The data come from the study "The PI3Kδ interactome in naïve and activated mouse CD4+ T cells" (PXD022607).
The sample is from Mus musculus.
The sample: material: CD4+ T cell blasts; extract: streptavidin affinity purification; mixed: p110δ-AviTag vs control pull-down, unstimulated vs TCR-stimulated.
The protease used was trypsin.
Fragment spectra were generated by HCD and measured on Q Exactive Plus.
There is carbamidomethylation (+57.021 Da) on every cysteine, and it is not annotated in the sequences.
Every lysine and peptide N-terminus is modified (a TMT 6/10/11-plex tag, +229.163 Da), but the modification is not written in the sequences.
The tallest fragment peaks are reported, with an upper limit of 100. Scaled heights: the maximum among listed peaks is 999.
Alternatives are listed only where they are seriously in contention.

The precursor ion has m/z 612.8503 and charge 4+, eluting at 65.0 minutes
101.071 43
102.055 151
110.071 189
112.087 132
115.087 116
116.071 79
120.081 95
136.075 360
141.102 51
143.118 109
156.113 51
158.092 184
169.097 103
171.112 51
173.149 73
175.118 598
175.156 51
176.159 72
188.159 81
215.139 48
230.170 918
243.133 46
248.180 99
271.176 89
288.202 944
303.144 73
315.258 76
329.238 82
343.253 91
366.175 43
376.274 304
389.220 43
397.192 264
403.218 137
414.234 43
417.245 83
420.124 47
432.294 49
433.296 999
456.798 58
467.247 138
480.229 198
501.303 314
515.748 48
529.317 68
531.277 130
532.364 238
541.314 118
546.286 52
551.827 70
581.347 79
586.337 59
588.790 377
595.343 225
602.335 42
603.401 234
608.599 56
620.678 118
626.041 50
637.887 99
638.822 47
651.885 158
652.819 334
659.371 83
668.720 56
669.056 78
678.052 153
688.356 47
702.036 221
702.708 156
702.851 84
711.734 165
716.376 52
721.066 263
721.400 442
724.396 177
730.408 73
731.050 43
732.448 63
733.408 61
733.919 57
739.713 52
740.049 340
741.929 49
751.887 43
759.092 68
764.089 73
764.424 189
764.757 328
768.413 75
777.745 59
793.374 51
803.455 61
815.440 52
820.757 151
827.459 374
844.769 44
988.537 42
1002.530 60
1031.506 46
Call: LGEKDTSLYRPALEELR (confidence 0.99)
Theoretical neutral mass: 2447.3790 Da; Intensity explained: 43%; Cleavages seen: 13 of 16; Residues whose order the peaks leave open: G2-E3, K4-D5, Y9-R10
Interpreted peaks: 175.118 -> y1, 288.202 -> y2, 417.245 -> y3, 546.286 -> y4, 659.371 -> y5, 730.408 -> y6, 827.459 -> y7, 414.234 -> y7^2, 724.396 -> y12^2, 343.253 -> b1, 529.317 -> b3, 501.303 -> b5^2, 551.827 -> b6^2, 595.343 -> b7^2, 651.885 -> b8^2, 541.314 -> b10^3, 678.052 -> b14^3, 721.066 -> b15^3, 158.092 -> y1-NH3, 271.176 -> y2-NH3, 586.337 -> b7-H2O^2, 315.258 -> a1, 608.599 -> precursor-NH3^4, 602.335 -> internal EKD, 102.055 -> E immonium, 112.087 -> R-NH3 immonium, 136.075 -> Y immonium, 230.170 -> intact tag, 721.400 -> b15^3 M+1